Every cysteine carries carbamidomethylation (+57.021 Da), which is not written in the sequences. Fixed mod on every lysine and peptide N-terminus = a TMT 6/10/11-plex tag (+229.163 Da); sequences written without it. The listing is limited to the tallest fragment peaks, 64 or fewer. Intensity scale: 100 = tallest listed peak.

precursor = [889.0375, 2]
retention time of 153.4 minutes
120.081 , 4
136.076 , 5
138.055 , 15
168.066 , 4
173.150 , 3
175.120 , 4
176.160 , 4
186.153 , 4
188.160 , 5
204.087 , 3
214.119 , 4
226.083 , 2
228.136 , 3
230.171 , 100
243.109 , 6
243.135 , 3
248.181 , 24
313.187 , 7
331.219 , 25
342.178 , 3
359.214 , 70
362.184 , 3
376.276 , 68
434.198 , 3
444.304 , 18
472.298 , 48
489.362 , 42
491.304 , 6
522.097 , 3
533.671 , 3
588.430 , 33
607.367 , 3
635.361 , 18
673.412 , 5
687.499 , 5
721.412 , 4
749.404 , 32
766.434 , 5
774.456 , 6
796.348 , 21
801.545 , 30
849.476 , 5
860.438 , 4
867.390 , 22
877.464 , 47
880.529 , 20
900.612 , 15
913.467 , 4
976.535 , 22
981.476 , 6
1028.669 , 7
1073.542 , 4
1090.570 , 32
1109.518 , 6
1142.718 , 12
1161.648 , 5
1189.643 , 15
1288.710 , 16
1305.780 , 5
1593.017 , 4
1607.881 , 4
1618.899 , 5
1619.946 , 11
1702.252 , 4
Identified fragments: y1 (376.276); y2 (489.362); y3 (588.430); y4 (687.499); y5 (801.545); y6 (900.612); y7 (1028.669); y8 (1142.718); y9 (1305.780); b1 (359.214); b2 (472.298); b3 (635.361); b4 (749.404); b5 (877.464); b6 (976.535); b7 (1090.570); b8 (1189.643); b9 (1288.710); b5-17 (860.438); b7-17 (1073.542); a1 (331.219); a2 (444.304); a3 (607.367); a4 (721.412); a8 (1161.648); parent-17^2 (880.529); VN internal (214.119); QV internal (228.136); NQ internal (243.109); VNV internal (313.187); NQV internal (342.178); imm(Y) (136.076); tag ion (230.171)
Candidates, best first:
* EIYNQVNVVLK (almost certain, 99%)
Modified residues: only the fixed ones
Molecular formula: C76[13C]8H139N17[15N]2O22
Calculated mass: 1776.0551 Da
Bond coverage: 10 of 10
Protein: CYFIP-related Rac1 interactor B (CYRIB, Q9NUQ9)
Taxon: Homo sapiens
Observed mass: 1776.060 Da
Order taken from the database: none

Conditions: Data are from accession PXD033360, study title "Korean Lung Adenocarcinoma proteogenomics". Organism(s): Homo sapiens. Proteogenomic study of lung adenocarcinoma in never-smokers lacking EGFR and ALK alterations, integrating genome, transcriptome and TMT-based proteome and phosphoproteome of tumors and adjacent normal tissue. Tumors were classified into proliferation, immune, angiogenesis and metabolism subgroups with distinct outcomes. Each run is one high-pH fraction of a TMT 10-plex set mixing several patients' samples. Recorded for this sample: material: lung tissue; clinical group: never-smoker lung adenocarcinoma without EGFR or ALK alteration; extract: tryptic peptides, high-pH reversed-phase fraction, global proteome; fraction: 8. The protease used was trypsin. MS/MS on Q Exactive, fragmentation by HCD.